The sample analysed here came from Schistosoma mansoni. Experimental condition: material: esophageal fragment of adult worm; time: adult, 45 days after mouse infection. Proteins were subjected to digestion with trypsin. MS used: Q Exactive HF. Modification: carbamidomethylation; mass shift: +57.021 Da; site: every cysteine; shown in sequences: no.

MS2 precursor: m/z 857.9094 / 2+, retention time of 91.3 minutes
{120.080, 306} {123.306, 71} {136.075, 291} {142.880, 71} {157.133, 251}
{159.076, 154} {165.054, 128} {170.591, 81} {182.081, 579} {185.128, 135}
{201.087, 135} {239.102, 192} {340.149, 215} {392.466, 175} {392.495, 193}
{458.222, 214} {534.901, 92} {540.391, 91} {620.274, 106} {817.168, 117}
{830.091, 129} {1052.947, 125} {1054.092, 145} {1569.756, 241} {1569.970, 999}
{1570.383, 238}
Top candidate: ALSGELDQTFAELTGY 0.90
Modified residues: none | Elemental formula: C76H115N17O28 | Calculated monoisotopic mass: 1713.8097 Da | Precursor mass error: -3.2 ppm | Share of listed intensity explained: 40% | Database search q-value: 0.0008 | From protein: Tropomyosin-1 (P42637) | Residues: 269-284 | Protein's organism: Schistosoma mansoni | Neutral mass: 1713.804 Da | Residues the ladder does not order: A1-L2, S3-E5, L6-L13
Assigned peaks:
imm F 120.080
imm Y 136.075
a2+ 157.133
y1+ 182.081
b2+ 185.128
y2+ 239.102
y3+ 340.149
b5+ 458.222